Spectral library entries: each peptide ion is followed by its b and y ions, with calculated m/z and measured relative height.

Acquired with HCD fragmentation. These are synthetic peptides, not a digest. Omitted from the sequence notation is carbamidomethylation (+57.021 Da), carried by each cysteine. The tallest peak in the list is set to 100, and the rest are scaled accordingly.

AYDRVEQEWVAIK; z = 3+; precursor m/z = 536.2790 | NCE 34
147.113 81 y1
235.108 20 b2
260.197 60 y2
331.234 76 y3
430.302 52 y4
506.236 24 b4
589.267 3 b9++
605.304 11 b5
616.382 43 y5
629.351 24 y10++
686.865 100 y11++
734.347 52 b6
745.424 31 y6
768.396 59 y12++
862.405 30 b7
873.483 13 y7
991.448 34 b8
1177.527 13 b9
1276.596 20 b10

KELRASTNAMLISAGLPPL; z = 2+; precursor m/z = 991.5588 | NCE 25
132.102 1 y1
229.155 6 y2
326.207 100 y3
439.292 1 y4
496.313 1 y5
551.787 1 b10++
567.350 1 y6
608.329 2 b11++
654.382 1 y7
664.871 3 b12++
685.399 1 b6
708.387 1 b13++
743.906 1 b14++
772.417 14 b15++
806.448 1 y16++
828.959 22 b16++
877.485 7 b17++
900.490 1 b8
926.011 2 b18++
971.527 1 b9
1102.567 1 b10
1215.651 1 b11
1328.735 2 b12
1486.805 1 b14
1656.910 3 b16

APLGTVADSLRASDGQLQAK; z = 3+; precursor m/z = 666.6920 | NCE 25
147.113 37 y1
169.097 43 b2
218.150 7 y2
282.181 20 b3
339.203 14 b4
346.208 2 y3
440.250 8 b5
537.289 2 y10++
539.319 5 b6
541.304 2 b11++
637.347 37 y12++
677.852 6 b14++
694.860 13 y13++
725.383 6 b8
730.379 44 y14++
770.392 5 b16++
779.913 31 y15++
812.415 2 b9
830.437 26 y16++
858.947 100 y17++
915.489 68 y18++
964.016 5 y19++
1081.600 2 b11